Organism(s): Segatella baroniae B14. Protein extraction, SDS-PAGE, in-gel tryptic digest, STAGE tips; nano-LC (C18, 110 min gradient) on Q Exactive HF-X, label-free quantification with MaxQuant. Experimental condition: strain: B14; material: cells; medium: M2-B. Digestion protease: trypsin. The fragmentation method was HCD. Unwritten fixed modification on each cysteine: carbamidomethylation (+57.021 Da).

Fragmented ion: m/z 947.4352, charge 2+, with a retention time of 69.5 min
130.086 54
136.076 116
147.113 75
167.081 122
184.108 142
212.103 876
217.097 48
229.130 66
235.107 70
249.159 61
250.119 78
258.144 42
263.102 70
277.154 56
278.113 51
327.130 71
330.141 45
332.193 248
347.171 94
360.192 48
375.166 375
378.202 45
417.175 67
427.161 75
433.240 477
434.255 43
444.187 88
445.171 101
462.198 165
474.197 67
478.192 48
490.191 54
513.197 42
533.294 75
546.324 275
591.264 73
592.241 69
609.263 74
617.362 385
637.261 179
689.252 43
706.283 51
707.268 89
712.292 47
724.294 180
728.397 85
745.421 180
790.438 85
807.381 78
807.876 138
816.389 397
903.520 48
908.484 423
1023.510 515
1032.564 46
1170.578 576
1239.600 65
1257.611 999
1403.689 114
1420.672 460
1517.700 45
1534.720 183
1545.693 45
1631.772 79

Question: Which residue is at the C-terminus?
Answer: That is lysine (K).

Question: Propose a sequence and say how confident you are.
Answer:
* FDPNYSFDYQALTGQK (confidence 99%)

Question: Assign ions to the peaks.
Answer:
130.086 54 y1-NH3
136.076 116 immonium Y
147.113 75 y1
167.081 122 unknown
184.108 142 int(PN-CO)
212.103 876 int(PN)
217.097 48 unknown
229.130 66 unknown
235.107 70 a2
249.159 61 unknown
250.119 78 int(NY-CO)
258.144 42 y2-NH3
263.102 70 b2
277.154 56 unknown
278.113 51 int(NY)
327.130 71 int(DPN)
330.141 45 unknown
332.193 248 y3
347.171 94 unknown
360.192 48 unknown
375.166 375 int(PNY)
378.202 45 unknown
417.175 67 unknown
427.161 75 unknown
433.240 477 y4
434.255 43 unknown
444.187 88 unknown
445.171 101 unknown
462.198 165 int(PNYS)
474.197 67 b4
478.192 48 int(DYQA)
490.191 54 int(DPNY)
513.197 42 int(YSFD)
533.294 75 unknown
546.324 275 y5
591.264 73 unknown
592.241 69 unknown
609.263 74 a5
617.362 385 y6
637.261 179 b5
689.252 43 unknown
706.283 51 b6-H2O
707.268 89 b6-NH3
712.292 47 unknown
724.294 180 b6
728.397 85 y7-NH3
745.421 180 y7
790.438 85 unknown
807.381 78 y14-H2O++
807.876 138 y14-NH3++
816.389 397 y14++
903.520 48 unknown
908.484 423 y8
1023.510 515 y9
1032.564 46 unknown
1170.578 576 y10
1239.600 65 y11-H2O
1257.611 999 y11
1403.689 114 unknown
1420.672 460 y12
1517.700 45 y13-NH3
1534.720 183 y13
1545.693 45 unknown
1631.772 79 y14

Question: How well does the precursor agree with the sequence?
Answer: m/z (calc) = 947.4363; error = -1.2 ppm.

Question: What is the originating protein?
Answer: Uncharacterized protein (PBR_1252, D8DTK1), residues 287 to 302.

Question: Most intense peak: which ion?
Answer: That peak, m/z 1257.611, is y11: the last 11 residues (SFDYQALTGQK), charge 1+.

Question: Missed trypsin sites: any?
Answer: Missed sites: 0.